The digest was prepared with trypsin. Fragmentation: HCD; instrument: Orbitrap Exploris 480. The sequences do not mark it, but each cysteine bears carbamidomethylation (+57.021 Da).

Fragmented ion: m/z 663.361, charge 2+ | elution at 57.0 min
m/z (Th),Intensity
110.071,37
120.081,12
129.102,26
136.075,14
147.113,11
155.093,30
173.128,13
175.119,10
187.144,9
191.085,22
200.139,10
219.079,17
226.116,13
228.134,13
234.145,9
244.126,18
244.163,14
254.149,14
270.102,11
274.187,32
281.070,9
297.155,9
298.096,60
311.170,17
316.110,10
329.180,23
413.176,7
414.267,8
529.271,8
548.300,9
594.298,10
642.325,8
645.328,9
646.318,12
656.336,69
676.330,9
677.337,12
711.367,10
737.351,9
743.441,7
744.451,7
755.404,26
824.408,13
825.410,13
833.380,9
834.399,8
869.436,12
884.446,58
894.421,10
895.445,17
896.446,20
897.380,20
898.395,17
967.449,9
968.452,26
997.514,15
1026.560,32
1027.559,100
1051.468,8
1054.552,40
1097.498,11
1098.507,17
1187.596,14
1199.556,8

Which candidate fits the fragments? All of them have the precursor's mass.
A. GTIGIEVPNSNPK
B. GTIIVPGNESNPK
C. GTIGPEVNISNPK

Candidate A. b and y ions with a match: 7 for A, 3 for B and 5 for C.

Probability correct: 0.90
Ion assignments: [(147.11, "y1"), (244.16, "y2"), (656.34, "y6"), (755.40, "y7"), (884.45, "y8"), (1054.55, "y10"), (329.18, "b4"), (129.10, "y1-18"), (254.15, "b3-18"), (311.17, "b4-18"), (413.18, "int PNSN")]
Probable second peptide in the scan: M(+15.99)ATIDKLTNDGTYSNLSK [z=3] - b2 219.08, y2 234.15, y5 548.30, b6 676.33, y6 711.37, y8 869.44, y10 1098.51, y11 1199.56